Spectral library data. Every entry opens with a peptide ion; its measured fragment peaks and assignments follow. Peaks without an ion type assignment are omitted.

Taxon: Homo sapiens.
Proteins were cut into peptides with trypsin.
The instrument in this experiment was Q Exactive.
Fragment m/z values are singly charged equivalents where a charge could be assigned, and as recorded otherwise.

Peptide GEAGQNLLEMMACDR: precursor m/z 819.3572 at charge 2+
(101.071, 0.17) <immonium Q>, (102.055, 0.07) <immonium E>, (129.066, 0.05) <int AG>, (159.077, 0.11) <a2>, (175.119, 0.60) <y1>,
(186.087, 0.19) <int GQ>, (187.071, 0.37) <b2>, (228.135, 0.06) <int NL>, (230.113, 0.18) <a3>, (257.124, 0.19) <int AGQ>,
(258.109, 0.08) <b3>, (464.194, 0.22) <y4>, (540.206, 0.06) <b6-NH3>, (595.224, 0.08) <y5>, (726.270, 0.60) <y6>,
(855.318, 0.83) <y7>, (968.397, 1.00) <y8>, (1081.486, 0.39) <y9>, (1178.485, 0.06) <y10-NH3>, (1195.534, 0.40) <y10>,
(1363.565, 0.06) <y12-NH3>
Confidence: almost certain, 99%